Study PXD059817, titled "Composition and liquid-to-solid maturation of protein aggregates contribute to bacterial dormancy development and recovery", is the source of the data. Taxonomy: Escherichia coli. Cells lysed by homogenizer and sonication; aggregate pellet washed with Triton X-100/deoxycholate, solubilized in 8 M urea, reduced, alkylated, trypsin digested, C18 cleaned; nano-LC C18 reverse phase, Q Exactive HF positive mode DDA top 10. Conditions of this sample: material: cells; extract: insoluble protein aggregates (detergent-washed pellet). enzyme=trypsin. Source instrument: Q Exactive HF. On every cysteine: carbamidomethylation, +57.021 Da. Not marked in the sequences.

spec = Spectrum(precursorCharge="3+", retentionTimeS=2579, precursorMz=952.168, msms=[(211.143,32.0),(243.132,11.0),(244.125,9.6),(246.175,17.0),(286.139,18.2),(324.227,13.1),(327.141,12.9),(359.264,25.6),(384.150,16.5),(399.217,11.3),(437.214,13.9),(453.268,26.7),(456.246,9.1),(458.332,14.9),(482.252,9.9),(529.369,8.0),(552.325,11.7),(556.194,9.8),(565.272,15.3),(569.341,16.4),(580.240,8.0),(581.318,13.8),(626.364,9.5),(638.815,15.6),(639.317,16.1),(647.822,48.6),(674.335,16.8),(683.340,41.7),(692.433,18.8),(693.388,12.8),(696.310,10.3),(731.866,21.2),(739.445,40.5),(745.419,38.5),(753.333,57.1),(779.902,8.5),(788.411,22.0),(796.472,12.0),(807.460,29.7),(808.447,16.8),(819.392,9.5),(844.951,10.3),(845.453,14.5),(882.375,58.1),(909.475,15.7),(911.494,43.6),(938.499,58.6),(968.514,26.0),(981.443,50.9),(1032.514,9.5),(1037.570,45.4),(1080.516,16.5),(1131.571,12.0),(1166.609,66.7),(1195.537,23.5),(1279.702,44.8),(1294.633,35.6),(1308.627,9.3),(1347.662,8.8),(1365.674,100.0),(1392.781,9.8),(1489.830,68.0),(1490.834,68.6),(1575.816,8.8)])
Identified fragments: {"y3": 359.264, "y4": 458.332, "y5": 529.369, "y6": 692.433, "y7": 807.460, "y8": 938.499, "y9": 1037.570, "y10": 1166.609, "y11": 1279.702, "y12": 1392.781, "y13": 1489.830, "y13(2+)": 745.419, "b5": 569.341, "b6": 626.364, "b7": 739.445, "b8": 796.472, "b9": 911.494, "b9(2+)": 456.246, "b10": 968.514, "b13": 1294.633, "b13(2+)": 647.822, "b14": 1365.674, "b14(2+)": 683.340, "b15(2+)": 731.866, "b16": 1575.816, "b16(2+)": 788.411, "b17(2+)": 844.951, "b18(2+)": 909.475, "b13-H2O(2+)": 638.815, "b14-H2O": 1347.662, "b14-H2O(2+)": 674.335, "b16-NH3(2+)": 779.902, "internal-PL": 211.143, "internal-LE": 243.132, "internal-PLL": 324.227, "internal-DGPN": 384.150, "internal-PLLE": 453.268, "b13-H2O(2+)+i": 639.317, "b17(2+)+i": 845.453, "y13+i": 1490.834}
Candidate sequences: {"RPTTLGLGDGPNDAPLLEVMDYAVIVK": 0.99}
Modified residues: none
Calculated monoisotopic mass: 2853.4946 Da
Share of listed intensity explained: 72%
Bonds covered: 18 of 26
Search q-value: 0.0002
From protein: Mannosyl-3-phosphoglycerate phosphatase (yedP, Q8XB99)
Residues: 206-232
Measured neutral mass: 2853.482 Da
Residues the ladder does not order: R1-L5, P11-D13, I25-K27
Apparently also in the isolation window: EGVITVEDGTGLQDELDVVEGMQFDR (3+, m/z 951.11): b3 286.139, y3 437.214, y4 565.272, y5 696.310, y6 753.333, y7 882.375, y8 981.443, y9 1080.516, y10 1195.537, y11 1308.627